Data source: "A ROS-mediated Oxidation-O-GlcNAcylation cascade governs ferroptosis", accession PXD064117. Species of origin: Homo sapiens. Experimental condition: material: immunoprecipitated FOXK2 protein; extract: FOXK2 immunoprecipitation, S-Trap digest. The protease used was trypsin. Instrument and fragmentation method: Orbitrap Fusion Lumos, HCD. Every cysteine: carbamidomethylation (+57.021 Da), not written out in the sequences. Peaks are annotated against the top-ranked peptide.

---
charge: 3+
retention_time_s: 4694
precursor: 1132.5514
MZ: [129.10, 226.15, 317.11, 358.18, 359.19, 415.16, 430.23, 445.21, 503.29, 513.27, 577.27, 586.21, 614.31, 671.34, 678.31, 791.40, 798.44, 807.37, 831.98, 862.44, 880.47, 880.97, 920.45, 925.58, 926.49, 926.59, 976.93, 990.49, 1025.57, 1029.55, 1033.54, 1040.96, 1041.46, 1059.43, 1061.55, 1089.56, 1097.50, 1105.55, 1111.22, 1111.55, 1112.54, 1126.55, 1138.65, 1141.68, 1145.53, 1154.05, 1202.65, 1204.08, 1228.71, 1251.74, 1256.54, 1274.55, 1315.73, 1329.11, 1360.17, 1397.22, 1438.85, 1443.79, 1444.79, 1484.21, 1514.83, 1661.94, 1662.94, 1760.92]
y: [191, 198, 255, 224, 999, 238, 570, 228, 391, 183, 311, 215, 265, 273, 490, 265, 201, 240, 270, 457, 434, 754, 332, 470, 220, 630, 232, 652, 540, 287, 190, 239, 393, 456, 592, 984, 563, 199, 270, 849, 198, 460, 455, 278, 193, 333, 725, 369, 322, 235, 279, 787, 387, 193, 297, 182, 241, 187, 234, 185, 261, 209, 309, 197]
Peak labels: 359.19 [y3 +PDK], 430.23 [y4 +A], 577.27 [y5 +M[Oxidation]], 678.31 [y6 +T], 791.40 [y7 +I], 862.44 [y8 +A], 990.49 [y9 +Q], 1089.56 [y10 +V], 1202.65 [y11 +I], 1315.73 [y12 +L], 1443.79 [y13 +Q], 1514.83 [y14 +A], 1061.55 [y19++], 1059.43 [b11], 1274.55 [b13 +SK], 976.93 [b19++], 1040.96 [b20++ +Q], 1097.50 [b21++ +L], 1154.05 [b22++ +I], 129.10 [y1-H2O], 513.27 [y5-CH4SO], 614.31 [y6-CH4SO], 798.44 [y8-CH4SO], 926.49 [y9-CH4SO], 1025.57 [y10-CH4SO], 1138.65 [y11-CH4SO], 1251.74 [y12-CH4SO], 1029.55 [y19-CH4SO++], 586.21 [b7-H2O], 1256.54 [b13-H2O], 1145.53 [b22-NH3++], 1111.22 [prec-CH4SO+++], 1126.55 [prec-H2O+++], 226.15 [internal-PK], 317.11 [internal-SGGD], 358.18 [internal-PPY], 445.21 [internal-PPYS], 671.34 [internal-PKDDSK], 1041.46 [b20++ 13C], 1111.55 [prec-CH4SO+++ 13C], 1444.79 [y13 13C]
Proposed peptides: {"EASGGDSPKDDSKPPYSYAQLIVQAITM[Oxidation]APDK": 0.90}
Mods: oxidation on M28; Chemical formula: C147H231N37O53S; Theoretical neutral mass: 3394.6239 Da; Matched intensity: 69%; Backbone bonds with an ion: 14 of 31; From protein: Forkhead box protein K2 (FOXK2, Q01167); Organism: Homo sapiens; Order not fixed by the main ion series: E1-D11, S12-K13, P14-Y18, P30-K32